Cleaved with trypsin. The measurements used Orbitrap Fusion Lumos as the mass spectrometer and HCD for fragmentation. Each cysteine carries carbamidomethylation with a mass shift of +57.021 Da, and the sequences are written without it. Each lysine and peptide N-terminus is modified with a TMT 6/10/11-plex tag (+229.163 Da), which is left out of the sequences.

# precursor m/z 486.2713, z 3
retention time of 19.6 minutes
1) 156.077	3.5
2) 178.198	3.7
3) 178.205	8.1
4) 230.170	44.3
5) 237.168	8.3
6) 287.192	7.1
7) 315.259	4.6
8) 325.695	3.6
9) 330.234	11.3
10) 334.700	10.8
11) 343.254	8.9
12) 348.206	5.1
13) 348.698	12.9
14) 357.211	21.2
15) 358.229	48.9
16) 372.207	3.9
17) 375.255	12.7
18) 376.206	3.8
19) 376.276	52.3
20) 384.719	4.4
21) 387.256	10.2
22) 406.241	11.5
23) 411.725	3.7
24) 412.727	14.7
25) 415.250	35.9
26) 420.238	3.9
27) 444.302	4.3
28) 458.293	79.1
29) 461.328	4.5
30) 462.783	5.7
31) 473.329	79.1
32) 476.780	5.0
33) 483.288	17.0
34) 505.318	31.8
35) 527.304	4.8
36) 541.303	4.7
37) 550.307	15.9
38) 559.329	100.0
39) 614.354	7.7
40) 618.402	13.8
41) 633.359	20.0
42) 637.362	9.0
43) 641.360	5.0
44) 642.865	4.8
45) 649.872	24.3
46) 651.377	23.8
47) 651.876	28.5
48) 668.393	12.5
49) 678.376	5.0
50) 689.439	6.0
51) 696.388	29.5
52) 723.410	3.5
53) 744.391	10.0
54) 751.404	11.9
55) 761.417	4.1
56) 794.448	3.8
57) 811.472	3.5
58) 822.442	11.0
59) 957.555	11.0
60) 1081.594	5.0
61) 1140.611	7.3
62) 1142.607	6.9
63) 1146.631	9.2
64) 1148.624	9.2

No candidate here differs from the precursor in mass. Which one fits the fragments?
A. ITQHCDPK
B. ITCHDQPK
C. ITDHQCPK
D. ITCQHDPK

It's C: ITDHQCPK. The b and y ions that match come to 5 for A, 5 for B, 11 for C and 5 for D.

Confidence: 0.99
Explained peaks: 230.170 (tag ion), 237.168 (y2²⁺), 315.259 (a1), 343.254 (b1), 348.698 (b4²⁺), 376.276 (y1), 412.727 (b5²⁺), 444.302 (b2), 473.329 (y2), 559.329 (b3), 633.359 (y3), 668.393 (a4), 678.376 (b4-H2O), 696.388 (b4), 744.391 (y4-NH3), 761.417 (y4)
Probable co-eluting peptide: NRPGNALEK, charge 3, m/z 486.29; its peaks: 505.318 (y2), 618.402 (y3), 689.439 (y4), 957.555 (y7), 1081.594 (b8)